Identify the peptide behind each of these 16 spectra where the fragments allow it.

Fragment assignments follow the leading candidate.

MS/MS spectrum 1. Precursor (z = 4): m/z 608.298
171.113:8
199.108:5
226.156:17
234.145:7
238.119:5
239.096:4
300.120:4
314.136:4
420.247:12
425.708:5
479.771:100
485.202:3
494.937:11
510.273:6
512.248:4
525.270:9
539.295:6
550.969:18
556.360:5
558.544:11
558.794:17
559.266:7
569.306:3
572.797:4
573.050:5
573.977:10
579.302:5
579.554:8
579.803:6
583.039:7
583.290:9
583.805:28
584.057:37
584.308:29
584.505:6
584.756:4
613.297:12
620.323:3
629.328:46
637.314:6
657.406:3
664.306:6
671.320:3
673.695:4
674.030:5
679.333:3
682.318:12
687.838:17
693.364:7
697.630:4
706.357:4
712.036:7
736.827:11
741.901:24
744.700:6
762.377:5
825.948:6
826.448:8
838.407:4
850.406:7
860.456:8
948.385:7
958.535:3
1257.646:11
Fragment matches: y2 +SK (234.145) | y4 +VS (420.247) | y9 (958.535) | y9++ (479.771) | y12 +PSD (1257.646) | y12++ (629.328) | y14++ +PK (741.901) | y14+++ (494.937) | y16++ +PA (825.948) | y16+++ (550.969) | y20+++ (706.357) | y21+++ +D (744.700) | y22++++ +P (583.039) | b2 +TP (199.108) | b3 +D (314.136) | b5 +GN (485.202) | b6 +K (613.297) | b9 +S[Phospho]PA (948.385) | b14++ (736.827) | y12-H2O++ (620.323) | y17-H3PO4++ (860.456) | b7-H3PO4 (682.318) | b9-H3PO4 (850.406) | b9-H3PO4++ (425.708) | b14-H3PO4++ (687.838) | a2 (171.113) | precursor-H3PO4++++ (583.805) | int. PK (226.156) | int. PSD (300.120) | int. PDGNK (512.248) | int. PKPSD (525.270) | int. PSDLR (569.306) | y22++++ M+1 (583.290) | precursor-H3PO4++++ M+1 (584.057) | precursor-H3PO4++++ M+2 (584.308) | y16++ M+1 (826.448)
Ranking: {"TPDGNKS[Phospho]PAPKPSDLRPGDVSSK": 0.99}
Backbone bonds with an ion: 11 of 22; Neutral mass: 2429.163 Da; Residues the ladder does not order: G4-N5, P8-A9, P10-K11, P12-D14, L15-D19, V20-S21, S22-K23

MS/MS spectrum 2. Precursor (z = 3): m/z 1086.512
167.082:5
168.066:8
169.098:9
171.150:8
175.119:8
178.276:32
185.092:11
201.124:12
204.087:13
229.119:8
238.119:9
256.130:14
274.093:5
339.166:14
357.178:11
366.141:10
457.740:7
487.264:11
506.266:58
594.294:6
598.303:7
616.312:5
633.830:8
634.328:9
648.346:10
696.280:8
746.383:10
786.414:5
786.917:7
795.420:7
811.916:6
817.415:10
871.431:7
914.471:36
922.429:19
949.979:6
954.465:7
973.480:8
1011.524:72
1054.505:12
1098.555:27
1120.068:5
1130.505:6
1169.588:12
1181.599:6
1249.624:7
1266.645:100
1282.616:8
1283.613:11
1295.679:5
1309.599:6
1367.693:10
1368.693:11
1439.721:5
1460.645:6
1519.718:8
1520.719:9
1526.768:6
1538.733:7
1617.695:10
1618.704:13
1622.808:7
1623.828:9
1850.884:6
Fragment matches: no ion series assigned
Ranking: unknown
Neutral mass: 3256.514 Da

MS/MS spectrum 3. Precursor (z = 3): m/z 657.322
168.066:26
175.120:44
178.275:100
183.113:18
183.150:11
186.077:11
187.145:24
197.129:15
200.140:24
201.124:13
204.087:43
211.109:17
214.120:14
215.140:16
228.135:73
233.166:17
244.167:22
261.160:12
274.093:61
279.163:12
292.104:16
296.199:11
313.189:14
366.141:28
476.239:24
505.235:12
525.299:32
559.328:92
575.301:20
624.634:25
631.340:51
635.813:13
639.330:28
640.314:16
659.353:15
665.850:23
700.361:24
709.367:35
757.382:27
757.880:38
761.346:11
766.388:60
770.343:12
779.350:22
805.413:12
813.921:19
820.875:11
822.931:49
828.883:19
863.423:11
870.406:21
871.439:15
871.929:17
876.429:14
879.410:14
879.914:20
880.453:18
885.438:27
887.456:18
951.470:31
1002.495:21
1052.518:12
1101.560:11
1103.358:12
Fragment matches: y1 +R (175.120) | y8++ (525.299) | y10++ +PD (631.340) | b2 +LN (228.135) | y11-H3PO4++ (665.850) | y12-H3PO4++ (709.367) | y13-H3PO4++ (766.388) | y14-H3PO4++ (822.931) | b2-NH3 (211.109) | a2 (200.140)
Ranking: {"LNINSS[Phospho]PDEHEPLLRR": 0.95}
Backbone bonds with an ion: 4 of 15; Neutral mass: 1968.944 Da; Residues the ladder does not order: L1-N2, I3-S6, P7-D8, E9-R15

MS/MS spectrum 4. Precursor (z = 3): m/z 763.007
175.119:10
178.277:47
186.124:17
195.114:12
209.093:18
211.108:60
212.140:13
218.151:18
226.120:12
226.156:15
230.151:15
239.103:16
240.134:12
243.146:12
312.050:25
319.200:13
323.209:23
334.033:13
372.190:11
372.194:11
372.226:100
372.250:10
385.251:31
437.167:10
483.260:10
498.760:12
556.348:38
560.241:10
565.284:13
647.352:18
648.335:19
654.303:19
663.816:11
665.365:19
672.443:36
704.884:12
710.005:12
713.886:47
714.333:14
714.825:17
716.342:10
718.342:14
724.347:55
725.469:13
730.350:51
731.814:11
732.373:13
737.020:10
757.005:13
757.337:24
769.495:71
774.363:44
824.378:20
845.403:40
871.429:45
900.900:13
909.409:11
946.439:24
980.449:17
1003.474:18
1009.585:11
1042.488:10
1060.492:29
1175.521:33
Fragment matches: no ion series assigned
Ranking: no reliable match
Neutral mass: 2285.999 Da

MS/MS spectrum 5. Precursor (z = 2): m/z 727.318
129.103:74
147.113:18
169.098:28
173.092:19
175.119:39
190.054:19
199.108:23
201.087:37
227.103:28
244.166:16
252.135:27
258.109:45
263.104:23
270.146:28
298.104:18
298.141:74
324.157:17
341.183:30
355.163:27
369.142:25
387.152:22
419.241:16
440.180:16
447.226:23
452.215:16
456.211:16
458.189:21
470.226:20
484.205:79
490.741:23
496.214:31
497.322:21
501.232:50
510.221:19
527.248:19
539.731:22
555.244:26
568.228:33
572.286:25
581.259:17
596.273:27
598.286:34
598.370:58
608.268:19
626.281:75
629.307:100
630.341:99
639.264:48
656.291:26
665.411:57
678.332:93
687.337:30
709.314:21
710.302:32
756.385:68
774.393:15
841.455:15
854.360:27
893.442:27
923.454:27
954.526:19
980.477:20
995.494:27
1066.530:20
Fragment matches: y1 +R (175.119) | y5 (630.341) | y7 +GS[Phospho] (854.360) | y8++ +H (496.214) | y9++ +S (539.731) | y10++ +L (596.273) | b2 +FD (263.104) | y7-H3PO4 (756.385) | y8-H3PO4 (893.442) | y8-H3PO4++ (447.226) | y9-H3PO4 (980.477) | y9-H3PO4++ (490.741) | precursor-H3PO4++ (678.332)
Ranking: {"FDLSHGS[Phospho]PQMVR": 0.99}
Backbone bonds with an ion: 6 of 11; Neutral mass: 1452.621 Da; Residues the ladder does not order: F1-D2, G6-S7, P8-V11

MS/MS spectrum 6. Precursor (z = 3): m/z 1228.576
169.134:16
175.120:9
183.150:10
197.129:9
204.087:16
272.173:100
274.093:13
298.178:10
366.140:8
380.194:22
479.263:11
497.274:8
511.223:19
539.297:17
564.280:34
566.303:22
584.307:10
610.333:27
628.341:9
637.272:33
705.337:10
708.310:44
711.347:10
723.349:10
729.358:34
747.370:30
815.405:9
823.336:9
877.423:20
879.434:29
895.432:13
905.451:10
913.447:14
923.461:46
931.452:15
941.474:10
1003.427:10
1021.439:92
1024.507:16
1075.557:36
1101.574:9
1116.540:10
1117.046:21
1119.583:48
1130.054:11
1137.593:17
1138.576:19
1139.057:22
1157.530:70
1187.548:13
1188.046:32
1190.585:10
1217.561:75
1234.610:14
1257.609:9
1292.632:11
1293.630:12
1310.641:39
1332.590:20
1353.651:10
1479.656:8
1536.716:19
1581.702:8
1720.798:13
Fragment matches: no ion series assigned
Ranking: no reliable match
Neutral mass: 3682.706 Da

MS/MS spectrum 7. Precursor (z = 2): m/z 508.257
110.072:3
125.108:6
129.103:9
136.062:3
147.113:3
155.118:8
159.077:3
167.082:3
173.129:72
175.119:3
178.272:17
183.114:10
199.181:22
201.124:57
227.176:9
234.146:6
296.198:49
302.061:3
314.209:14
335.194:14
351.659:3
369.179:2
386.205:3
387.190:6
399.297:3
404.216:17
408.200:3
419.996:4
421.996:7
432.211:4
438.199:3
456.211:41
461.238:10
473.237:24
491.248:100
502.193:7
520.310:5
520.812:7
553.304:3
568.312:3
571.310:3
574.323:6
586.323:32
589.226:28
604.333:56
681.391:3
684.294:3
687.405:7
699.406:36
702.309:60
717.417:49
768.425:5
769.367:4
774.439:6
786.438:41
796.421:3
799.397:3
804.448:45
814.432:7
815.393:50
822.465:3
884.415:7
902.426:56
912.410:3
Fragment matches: y1 +K (147.113) | y2 +S (234.146) | y3 +T (335.194) | y4 +S[Phospho] (502.193) | y5 +S (589.226) | y6 +L (702.309) | y6++ (351.659) | y7 +L (815.393) | y7++ (408.200) | y8 +S (902.426) | b2 +LS (201.124) | b3 +L (314.209) | y1-H2O (129.103) | y4-H3PO4 (404.216) | y5-H3PO4 (491.248) | y6-H3PO4 (604.333) | y6-H2O (684.294) | y7-H3PO4 (717.417) | y8-H3PO4 (804.448) | y8-H2O (884.415) | b2-H2O (183.114) | b3-H2O (296.198) | a2 (173.129) | int. LL-CO (199.181) | int. LL (227.176)
Ranking: {"LSLLSS[Phospho]TSK": 0.95}
Backbone bonds with an ion: 8 of 8; Neutral mass: 1014.499 Da; Residues the ladder does not order: none

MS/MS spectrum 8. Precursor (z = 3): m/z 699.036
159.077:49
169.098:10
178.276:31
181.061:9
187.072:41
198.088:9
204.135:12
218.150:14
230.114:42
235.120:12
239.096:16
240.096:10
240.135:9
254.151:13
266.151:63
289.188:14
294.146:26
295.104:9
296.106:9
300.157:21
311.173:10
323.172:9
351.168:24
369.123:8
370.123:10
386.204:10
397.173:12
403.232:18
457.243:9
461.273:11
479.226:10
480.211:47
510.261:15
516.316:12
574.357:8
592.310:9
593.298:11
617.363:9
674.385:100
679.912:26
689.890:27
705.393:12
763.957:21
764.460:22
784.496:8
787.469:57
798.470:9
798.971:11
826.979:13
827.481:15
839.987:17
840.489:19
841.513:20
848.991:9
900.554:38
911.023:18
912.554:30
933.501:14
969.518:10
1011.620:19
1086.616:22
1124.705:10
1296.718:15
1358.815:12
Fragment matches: y2 +GK (204.135) | y5 +GTV (461.273) | y6 +L (574.357) | y8 +PL (784.496) | y9 +G (841.513) | y10 +A (912.554) | y11 +V (1011.620) | y12 +L (1124.705) | y14 +PH (1358.815) | y14++ (679.912) | y16++ +PA (763.957) | y19++ +ATS[Phospho] (933.501) | b2 +SA (159.077) | b3 +A (230.114) | y17-H3PO4++ (798.470) | y18-H3PO4++ (848.991) | int. PAP (266.151) | y16++ M+1 (764.460) | y17-H3PO4++ M+1 (798.971)
Ranking: {"SAAATS[Phospho]PAPHLVAGPLLGTVGK": 0.98}
Backbone bonds with an ion: 12 of 21; Neutral mass: 2094.086 Da; Residues the ladder does not order: S1-A2, A4-S6, P7-A8, P9-H10, P15-L16, G18-V20, G21-K22

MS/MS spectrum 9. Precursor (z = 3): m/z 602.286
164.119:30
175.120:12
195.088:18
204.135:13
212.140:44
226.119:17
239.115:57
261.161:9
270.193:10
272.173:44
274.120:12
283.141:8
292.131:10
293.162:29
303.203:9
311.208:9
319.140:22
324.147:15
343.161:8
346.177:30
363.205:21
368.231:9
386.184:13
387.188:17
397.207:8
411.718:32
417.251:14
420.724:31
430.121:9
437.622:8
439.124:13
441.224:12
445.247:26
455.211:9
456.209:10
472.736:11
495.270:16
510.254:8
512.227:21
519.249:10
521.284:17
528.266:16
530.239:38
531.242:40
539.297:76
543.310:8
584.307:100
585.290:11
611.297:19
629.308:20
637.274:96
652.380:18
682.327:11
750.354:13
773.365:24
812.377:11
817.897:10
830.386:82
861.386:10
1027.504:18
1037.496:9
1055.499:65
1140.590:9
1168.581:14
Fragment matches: y1 +R (175.120) | y2 +P (272.173) | y5 +PTS[Phospho] (637.274) | y5++ (319.140) | y6 +L (750.354) | b2 +LR (270.193) | b4 +LC[Carbamidomethyl] (543.310) | b6 +DD (773.365) | b6++ (387.188) | b7 +G (830.386) | b9 +PQ (1055.499) | b10 +L (1168.581) | y5-H3PO4 (539.297) | y6-H3PO4 (652.380) | y7-NH3 (861.386) | b7-H2O (812.377) | b9-H2O (1037.496) | b9-H2O++ (519.249) | a9 (1027.504) | a10 (1140.590) | int. GPQ (283.141)
Ranking: {"LRLC[Carbamidomethyl]DDGPQLPTS[Phospho]PR": 0.95}
Backbone bonds with an ion: 8 of 14; Neutral mass: 1803.836 Da; Residues the ladder does not order: L1-R2, L3-C4, P8-Q9, P11-S13

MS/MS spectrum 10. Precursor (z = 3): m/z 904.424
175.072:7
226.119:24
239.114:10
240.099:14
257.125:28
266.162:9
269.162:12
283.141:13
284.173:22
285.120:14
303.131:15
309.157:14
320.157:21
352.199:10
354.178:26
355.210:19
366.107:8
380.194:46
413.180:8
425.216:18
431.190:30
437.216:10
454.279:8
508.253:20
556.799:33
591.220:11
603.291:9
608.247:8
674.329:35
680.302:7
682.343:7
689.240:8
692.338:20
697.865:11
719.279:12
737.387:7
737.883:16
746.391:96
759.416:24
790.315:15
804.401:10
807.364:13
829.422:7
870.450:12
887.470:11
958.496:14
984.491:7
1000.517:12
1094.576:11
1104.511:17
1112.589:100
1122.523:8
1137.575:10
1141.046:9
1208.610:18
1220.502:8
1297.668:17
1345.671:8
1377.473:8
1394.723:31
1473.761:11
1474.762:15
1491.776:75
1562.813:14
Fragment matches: y2 +HK (284.173) | y3 +A (355.210) | y4 +V (454.279) | y7 +GTF (759.416) | y8 +Q (887.470) | y10 +PQ (1112.589) | y10++ (556.799) | y12 +GQ (1297.668) | y13 +P (1394.723) | y13++ (697.865) | y14 +P (1491.776) | y14++ (746.391) | y15 +A (1562.813) | y18++ +PQQ (958.496) | y21++ +PST[Phospho] (1141.046) | b2 +SS (175.072) | b3 +Q (303.131) | b4 +Q (431.190) | b11 (1220.502) | y2-H2O (266.162) | y8-NH3 (870.450) | y10-H2O (1094.576) | y14-H2O (1473.761) | y14-H2O++ (737.387) | y14-NH3++ (737.883) | b3-H2O (285.120) | b4-H2O (413.180) | b11-H3PO4 (1122.523) | int. QP (226.119) | int. QQ (257.125) | int. PGQ (283.141) | int. QQP (354.178) | int. PST[Phospho] (366.107) | int. PPGQ (380.194) | int. PQQA (425.216) | int. PGQPQ (508.253) | int. PST[Phospho]PQ (591.220) | int. PST[Phospho]PQQ (719.279) | y14-H2O M+1 (1474.762)
Ranking: {"SSQQPST[Phospho]PQQAPPGQPQQGTFVAHK": 0.70, "SSQQPS[Phospho]TPQQAPPGQPQQGTFVAHK": 0.30}
The fragments leave the site open.
Neutral mass: 2710.250 Da

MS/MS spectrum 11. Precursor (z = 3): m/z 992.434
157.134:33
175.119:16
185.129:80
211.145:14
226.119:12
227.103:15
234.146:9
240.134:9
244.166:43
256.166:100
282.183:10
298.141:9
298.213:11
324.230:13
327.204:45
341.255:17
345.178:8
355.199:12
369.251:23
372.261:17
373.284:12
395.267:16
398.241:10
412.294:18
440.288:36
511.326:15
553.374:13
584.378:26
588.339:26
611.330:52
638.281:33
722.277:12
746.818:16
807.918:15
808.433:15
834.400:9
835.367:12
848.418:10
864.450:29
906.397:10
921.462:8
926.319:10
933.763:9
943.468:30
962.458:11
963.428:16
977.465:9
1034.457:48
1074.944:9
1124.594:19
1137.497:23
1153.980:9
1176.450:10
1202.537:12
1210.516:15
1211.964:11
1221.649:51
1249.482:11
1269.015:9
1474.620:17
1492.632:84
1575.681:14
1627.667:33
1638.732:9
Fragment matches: y2 +PK (244.166) | y3 +K (372.261) | y5 +SE (588.339) | y7 +EM (848.418) | y8 +E (977.465) | y9 +C[Carbamidomethyl] (1137.497) | y12 +PEE (1492.632) | y12++ (746.818) | y20++ (1176.450) | y21++ +A (1211.964) | b2 +LA (185.129) | b3 +A (256.166) | b4 +L (369.251) | b5 +A (440.288) | b6 +L (553.374) | y12-H2O (1474.620) | y13-H3PO4 (1575.681) | a2 (157.134) | a4 (341.255) | a5 (412.294) | int. PE (227.103) | int. LAL (298.213) | int. AALA (327.204) | int. SEK (345.178) | int. EKP (355.199)
Ranking: {"LAALALASSENSSST[Phospho]PEEC[Carbamidomethyl]EEMSEKPK": 0.35, "LAALALASSENSSS[Phospho]TPEEC[Carbamidomethyl]EEMSEKPK": 0.15, "LAALALAS[Phospho]SENSSSTPEEC[Carbamidomethyl]EEMSEKPK": 0.15, "LAALALASSENSS[Phospho]STPEEC[Carbamidomethyl]EEMSEKPK": 0.10}
The fragments leave the site open.
Neutral mass: 2974.280 Da

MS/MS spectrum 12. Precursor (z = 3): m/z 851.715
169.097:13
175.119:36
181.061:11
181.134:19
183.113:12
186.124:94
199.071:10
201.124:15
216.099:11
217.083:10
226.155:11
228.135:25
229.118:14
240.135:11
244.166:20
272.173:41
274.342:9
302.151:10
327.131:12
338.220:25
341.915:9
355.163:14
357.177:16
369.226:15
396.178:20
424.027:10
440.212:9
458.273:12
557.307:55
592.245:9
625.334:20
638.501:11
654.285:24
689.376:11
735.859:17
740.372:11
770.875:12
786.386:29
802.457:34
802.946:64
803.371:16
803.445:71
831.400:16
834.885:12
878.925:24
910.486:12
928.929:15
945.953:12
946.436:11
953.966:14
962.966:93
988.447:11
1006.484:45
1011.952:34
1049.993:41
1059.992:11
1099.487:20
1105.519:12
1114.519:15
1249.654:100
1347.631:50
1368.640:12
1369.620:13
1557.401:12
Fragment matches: no ion series assigned
Ranking: none found
Neutral mass: 2552.123 Da

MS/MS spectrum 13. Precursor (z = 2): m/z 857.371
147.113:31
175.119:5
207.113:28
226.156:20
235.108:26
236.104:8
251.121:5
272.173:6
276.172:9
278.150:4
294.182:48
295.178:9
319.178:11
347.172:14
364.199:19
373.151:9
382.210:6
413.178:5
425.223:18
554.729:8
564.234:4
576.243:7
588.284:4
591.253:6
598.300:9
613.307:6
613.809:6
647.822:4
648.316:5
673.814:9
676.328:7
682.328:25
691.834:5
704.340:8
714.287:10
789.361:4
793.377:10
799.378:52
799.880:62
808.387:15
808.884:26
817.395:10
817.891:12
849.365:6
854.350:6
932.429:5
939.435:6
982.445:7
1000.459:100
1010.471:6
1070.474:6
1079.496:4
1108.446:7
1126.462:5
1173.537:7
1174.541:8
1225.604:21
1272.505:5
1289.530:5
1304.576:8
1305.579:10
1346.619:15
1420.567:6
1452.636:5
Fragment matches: y1 +K (147.113) | y2 +F (294.182) | y3 +M (425.223) | y4 +Y (588.284) | y6 +NS (789.361) | y8 +PN (1000.459) | y10 +PK (1225.604) | y10++ (613.307) | b2 +YA (235.108) | b6 (714.287) | b10 (1126.462) | b11 +Y (1289.530) | b12 +M (1420.567) | y2-H2O (276.172) | y8-H2O (982.445) | y11-H3PO4++ (647.822) | b10-H2O (1108.446) | b10-H2O++ (554.729) | b11-NH3 (1272.505) | a2 (207.113) | precursor-H3PO4++ (808.387) | int. PK (226.156) | int. PNNS (413.178) | int. PNNSY (576.243) | y10++ M+1 (613.809) | y11-H3PO4++ M+1 (648.316) | precursor-H3PO4++ M+1 (808.884)
Ranking: {"YASS[Phospho]PKPNNSYMFK": 0.95}
Backbone bonds with an ion: 8 of 13; Neutral mass: 1712.727 Da; Residues the ladder does not order: Y1-A2, S3-S4, P5-K6, P7-N8, N9-S10

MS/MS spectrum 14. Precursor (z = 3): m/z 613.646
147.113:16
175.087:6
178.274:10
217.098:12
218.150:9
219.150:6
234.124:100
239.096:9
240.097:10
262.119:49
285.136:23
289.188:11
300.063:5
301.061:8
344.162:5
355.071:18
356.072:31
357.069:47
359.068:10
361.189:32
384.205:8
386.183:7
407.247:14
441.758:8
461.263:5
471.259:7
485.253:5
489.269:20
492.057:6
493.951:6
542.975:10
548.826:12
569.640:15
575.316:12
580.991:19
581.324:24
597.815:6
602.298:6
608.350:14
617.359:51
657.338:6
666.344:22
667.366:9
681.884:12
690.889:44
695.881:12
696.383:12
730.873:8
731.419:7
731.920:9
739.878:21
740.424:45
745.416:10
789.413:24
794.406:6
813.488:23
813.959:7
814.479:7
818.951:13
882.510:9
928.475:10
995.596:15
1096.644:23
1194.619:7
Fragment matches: y1 +K (147.113) | y2 +A (218.150) | y3 +A (289.188) | y5 +AE (489.269) | y6 +K (617.359) | y8 +PV (813.488) | y8++ (407.247) | y11 +TLS[Phospho] (1194.619) | y11++ (597.815) | y12++ +H (666.344) | y13++ +F (739.878) | y14++ +V (789.413) | b2 +NF (262.119) | b3 +V (361.189) | y5-H2O (471.259) | y9-H3PO4 (882.510) | y9-H3PO4++ (441.758) | y10-H3PO4 (995.596) | y11-H3PO4 (1096.644) | y11-H3PO4++ (548.826) | y12-H2O++ (657.338) | y13-H3PO4++ (690.889) | y13-H2O++ (730.873) | y14-H3PO4++ (740.424) | y15-H3PO4++ (813.959) | b3-NH3 (344.162) | b8-H3PO4 (928.475) | a2 (234.124) | precursor-H3PO4+++ (580.991) | int. FH (285.136) | int. VFH (384.205) | int. FHT (386.183) | int. VFHT (485.253) | precursor-H3PO4+++ M+1 (581.324) | y8 M+1 (814.479)
Ranking: {"NFVFHTLS[Phospho]PVKAEAAK": 0.99}
Backbone bonds with an ion: 10 of 15; Neutral mass: 1837.916 Da; Residues the ladder does not order: N1-F2, T6-S8, P9-V10, A12-E13

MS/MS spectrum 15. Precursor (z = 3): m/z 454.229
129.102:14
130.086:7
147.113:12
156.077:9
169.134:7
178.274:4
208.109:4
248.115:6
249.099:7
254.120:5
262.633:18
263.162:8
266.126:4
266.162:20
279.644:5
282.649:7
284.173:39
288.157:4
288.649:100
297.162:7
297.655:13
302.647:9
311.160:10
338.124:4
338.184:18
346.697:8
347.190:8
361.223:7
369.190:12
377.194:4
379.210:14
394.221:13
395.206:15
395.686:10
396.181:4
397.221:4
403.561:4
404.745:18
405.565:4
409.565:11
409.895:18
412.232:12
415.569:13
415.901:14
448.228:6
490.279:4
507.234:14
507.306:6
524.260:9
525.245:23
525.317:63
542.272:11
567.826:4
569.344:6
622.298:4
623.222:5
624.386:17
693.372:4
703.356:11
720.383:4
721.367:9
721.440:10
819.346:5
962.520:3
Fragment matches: y1 +K (147.113) | y2 +H (284.173) | y3 +Q (412.232) | y4 +L (525.317) | y4++ (263.162) | y5 +V (624.386) | y6 +P (721.440) | y6++ (361.223) | y1-H2O (129.102) | y1-NH3 (130.086) | y2-H2O (266.162) | y3-H2O (394.221) | y3-NH3 (395.206) | y4-H2O (507.306) | y10-H3PO4++ (567.826) | b3-NH3 (369.190) | b5-H3PO4 (542.272) | b5-NH3 (623.222) | b7-NH3 (819.346) | precursor-H2O+++ (448.228) | int. LQH (379.210)
Ranking: {"QTRSS[Phospho]PVLQHK": 0.55, "QTRS[Phospho]SPVLQHK": 0.40}
The fragments leave the site open.
Neutral mass: 1359.665 Da

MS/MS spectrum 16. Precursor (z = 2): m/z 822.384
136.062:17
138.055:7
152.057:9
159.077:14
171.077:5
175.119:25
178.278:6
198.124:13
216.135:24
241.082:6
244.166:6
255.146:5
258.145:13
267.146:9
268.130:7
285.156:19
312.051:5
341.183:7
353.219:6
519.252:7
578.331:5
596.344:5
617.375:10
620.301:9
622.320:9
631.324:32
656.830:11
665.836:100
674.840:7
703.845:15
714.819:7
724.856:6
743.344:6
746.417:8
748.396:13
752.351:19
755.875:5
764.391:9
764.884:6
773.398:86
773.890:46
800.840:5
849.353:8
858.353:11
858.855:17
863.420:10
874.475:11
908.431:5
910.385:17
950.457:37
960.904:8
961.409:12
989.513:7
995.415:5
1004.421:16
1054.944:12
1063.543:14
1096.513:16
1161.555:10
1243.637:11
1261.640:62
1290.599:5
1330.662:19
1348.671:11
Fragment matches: y1 +R (175.119) | y4 +SQE (519.252) | y5 +T (620.301) | y6 +K (748.396) | y7 +D (863.420) | y8 +S (950.457) | y9 +I (1063.543) | y11 +PT (1261.640) | y11++ (631.324) | y12++ +S[Phospho] (714.819) | b2 +SK (216.135) | y11-H2O (1243.637) | y11-H2O++ (622.320) | y12-H3PO4 (1330.662) | y12-H3PO4++ (665.836) | b2-H2O (198.124) | b3-H3PO4 (285.156) | b6-H3PO4 (596.344) | precursor-H3PO4++ (773.398) | precursor-H3PO4++ M+1 (773.890)
Ranking: {"SKS[Phospho]PTISDKTSQER": 0.98}
Backbone bonds with an ion: 9 of 13; Neutral mass: 1642.753 Da; Residues the ladder does not order: S1-K2, P4-T5, S11-E13

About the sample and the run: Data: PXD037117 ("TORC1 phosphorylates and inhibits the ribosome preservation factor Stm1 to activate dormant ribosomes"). The study's record names Saccharomyces cerevisiae and Homo sapiens. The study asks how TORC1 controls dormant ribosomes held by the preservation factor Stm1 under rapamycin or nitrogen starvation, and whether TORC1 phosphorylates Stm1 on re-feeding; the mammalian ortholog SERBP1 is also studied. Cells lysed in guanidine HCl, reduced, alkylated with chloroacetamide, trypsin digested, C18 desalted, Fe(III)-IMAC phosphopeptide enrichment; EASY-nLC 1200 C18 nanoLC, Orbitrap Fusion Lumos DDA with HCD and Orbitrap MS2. The instrument used was Orbitrap Fusion Lumos.